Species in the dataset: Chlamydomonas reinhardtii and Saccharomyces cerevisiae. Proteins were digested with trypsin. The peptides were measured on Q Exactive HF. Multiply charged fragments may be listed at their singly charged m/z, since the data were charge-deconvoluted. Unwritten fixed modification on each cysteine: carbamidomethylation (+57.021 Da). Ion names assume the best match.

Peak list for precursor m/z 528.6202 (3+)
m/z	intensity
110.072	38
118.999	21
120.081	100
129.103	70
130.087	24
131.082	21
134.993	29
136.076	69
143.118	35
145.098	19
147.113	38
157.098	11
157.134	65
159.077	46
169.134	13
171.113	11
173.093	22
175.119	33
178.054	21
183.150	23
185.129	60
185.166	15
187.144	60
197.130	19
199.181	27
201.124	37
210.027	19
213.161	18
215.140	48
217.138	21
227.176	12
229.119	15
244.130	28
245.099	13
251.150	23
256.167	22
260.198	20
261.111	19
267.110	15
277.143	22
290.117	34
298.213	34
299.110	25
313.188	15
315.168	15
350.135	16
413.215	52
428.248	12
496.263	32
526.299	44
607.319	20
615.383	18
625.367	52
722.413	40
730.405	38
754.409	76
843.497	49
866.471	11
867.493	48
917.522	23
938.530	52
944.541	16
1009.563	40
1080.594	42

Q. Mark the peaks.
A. 147.113 [y1]; 413.215 [y3]; 526.299 [y4]; 625.367 [y5]; 313.188 [y5(2+)]; 754.409 [y6]; 867.493 [y7]; 938.530 [y8]; 1009.563 [y9]; 159.077 [b2]; 290.117 [b3]; 129.103 [y1-H2O]; 130.087 [y1-NH3]; 131.082 [a2]; 244.130 [int TAA]; 256.167 [int AAI]; 315.168 [int TAAA]; 110.072 [Imm-H]

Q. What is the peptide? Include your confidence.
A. TGMLTAAAIEVLHEK
Estimated confidence: high, 99%

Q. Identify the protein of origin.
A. Hydroxymethylpyrimidine/phosphomethylpyrimidine kinase THI20 (THI20, Q08224, Saccharomyces cerevisiae), residues 98 to 112.